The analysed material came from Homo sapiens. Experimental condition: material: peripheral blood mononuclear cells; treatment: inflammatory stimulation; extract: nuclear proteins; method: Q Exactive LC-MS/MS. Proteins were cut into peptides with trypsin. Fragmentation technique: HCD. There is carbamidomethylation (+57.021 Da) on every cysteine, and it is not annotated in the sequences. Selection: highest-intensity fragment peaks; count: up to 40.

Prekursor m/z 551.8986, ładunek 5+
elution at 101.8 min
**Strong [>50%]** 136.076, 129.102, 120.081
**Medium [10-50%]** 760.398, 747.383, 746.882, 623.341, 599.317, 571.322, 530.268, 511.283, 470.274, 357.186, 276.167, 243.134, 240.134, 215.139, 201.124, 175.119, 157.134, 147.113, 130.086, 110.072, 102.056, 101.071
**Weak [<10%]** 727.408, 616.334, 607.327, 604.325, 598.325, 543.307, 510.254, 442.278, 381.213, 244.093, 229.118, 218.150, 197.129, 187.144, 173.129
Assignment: REALEKTEKQLEAIDQLHLEYAK
Estimated confidence: very strong, 99%
PTMs: none
Molecular formula: C121H199N33O40
Calculated monoisotopic mass: 2754.4552 Da
Mass error: +0.5 ppm
Protein match: Alpha-actinin-4 (ACTN4, O43707)
Position in protein: 513-535
Identified fragments:
m/z 129.10: y1-18
m/z 136.08: Y immonium
m/z 110.07: H immonium
m/z 147.11: y1
m/z 599.32: b5
m/z 130.09: y1-17
m/z 102.06: E immonium
m/z 470.27: b4
m/z 357.19: b3
m/z 201.12: y2-17
m/z 760.40: y6
m/z 101.07: Q immonium
m/z 215.14: internal LE-28
m/z 571.32: a5
m/z 623.34: y5
m/z 243.13: internal LE
m/z 607.33: b10^2
m/z 218.15: y2
m/z 727.41: b6
m/z 381.21: y3
m/z 598.33: b10-18^2
m/z 442.28: a4
m/z 229.12: internal ID
m/z 543.31: b9^2
m/z 510.25: y4
m/z 244.09: internal DQ